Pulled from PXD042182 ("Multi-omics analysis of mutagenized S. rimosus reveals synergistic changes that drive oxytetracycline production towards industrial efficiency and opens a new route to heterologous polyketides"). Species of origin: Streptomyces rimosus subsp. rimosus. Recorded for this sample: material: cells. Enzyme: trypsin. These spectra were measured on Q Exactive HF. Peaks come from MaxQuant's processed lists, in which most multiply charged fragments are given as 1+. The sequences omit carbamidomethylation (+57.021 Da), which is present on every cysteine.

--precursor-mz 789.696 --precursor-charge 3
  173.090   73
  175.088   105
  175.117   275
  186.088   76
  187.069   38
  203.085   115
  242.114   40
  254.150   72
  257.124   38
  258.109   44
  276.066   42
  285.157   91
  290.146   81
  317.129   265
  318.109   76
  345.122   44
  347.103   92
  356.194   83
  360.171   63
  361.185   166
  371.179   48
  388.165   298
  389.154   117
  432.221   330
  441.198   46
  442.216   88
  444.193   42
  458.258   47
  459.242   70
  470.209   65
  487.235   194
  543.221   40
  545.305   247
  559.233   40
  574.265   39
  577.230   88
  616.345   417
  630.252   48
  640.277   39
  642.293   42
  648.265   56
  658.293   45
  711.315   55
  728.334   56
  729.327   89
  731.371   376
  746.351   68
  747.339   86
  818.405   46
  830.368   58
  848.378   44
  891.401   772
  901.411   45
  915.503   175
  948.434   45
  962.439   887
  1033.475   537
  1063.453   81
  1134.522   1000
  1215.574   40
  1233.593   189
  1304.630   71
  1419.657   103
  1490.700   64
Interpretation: AMNAVSTAMADAVTAACDALAADR - almost certain
Elemental formula: C94H159N29O36S3 | Explained intensity: 81% | Backbone bonds with an ion: 21 of 23 | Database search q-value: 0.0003 | Species: Streptomyces rimosus | Precursor neutral mass: 2366.066 Da
Interpreted peaks:
a2: 175.088
y1: 175.117
int. NA: 186.088
b2: 203.085
int. ADA: 258.109
int. CD: 276.066
int. NAV: 285.157
y2: 290.146
b3: 317.129
int. ACD: 347.103
a4: 360.171
y3: 361.185
b4: 388.165
y4: 432.221
a5: 459.242
b5-NH3: 470.209
b5: 487.235
y5: 545.305
b6: 574.265
y6: 616.345
b7-NH3: 658.293
b8-NH3: 729.327
y7: 731.371
b8: 746.351
y8: 891.401
b10: 948.434
y9: 962.439
y10: 1033.475
b11: 1063.453
y11: 1134.522
y12-H2O: 1215.574
y12: 1233.593
y13: 1304.630
y14: 1419.657
y15: 1490.700